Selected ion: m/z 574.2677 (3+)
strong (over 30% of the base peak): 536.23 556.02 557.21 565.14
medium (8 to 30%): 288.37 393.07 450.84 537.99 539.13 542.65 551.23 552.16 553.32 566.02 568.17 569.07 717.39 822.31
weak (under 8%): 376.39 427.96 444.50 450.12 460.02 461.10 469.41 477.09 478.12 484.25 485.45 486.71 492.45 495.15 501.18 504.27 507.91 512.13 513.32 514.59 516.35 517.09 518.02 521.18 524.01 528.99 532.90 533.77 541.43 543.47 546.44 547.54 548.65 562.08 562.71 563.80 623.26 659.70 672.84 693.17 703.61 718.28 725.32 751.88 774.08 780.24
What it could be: {"DRYEEEDRPNEIR": "confident, 98%"}
PTMs: none; Chemical formula: C70H109N23O28; Mass error: +0.0 ppm; Explained intensity: 15%; Cleavages seen: 5 of 12; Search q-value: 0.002; Protein: CXADR-like membrane protein (Clmp, Q8R373); Protein positions: 261-273
Fragment matches: 288.37 = y2 | 393.07 = y6(2+) | 536.23 = y12(3+) | 693.17 = b5 | 822.31 = b6 | 717.39 = b11(2+)

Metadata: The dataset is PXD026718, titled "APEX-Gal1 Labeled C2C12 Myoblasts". The biological source of the sample is Mus musculus. Conditions of this sample: strain: C2C12; material: myoblast cells; treatment: APEX-galectin-1 proximity labeling; extract: streptavidin enrichment of biotinylated proteins. Proteins were proteolysed with trypsin. Spectra were acquired by CID fragmentation; the instrument was Orbitrap Fusion. Fragment masses are of low resolution, good to about 0.5 m/z.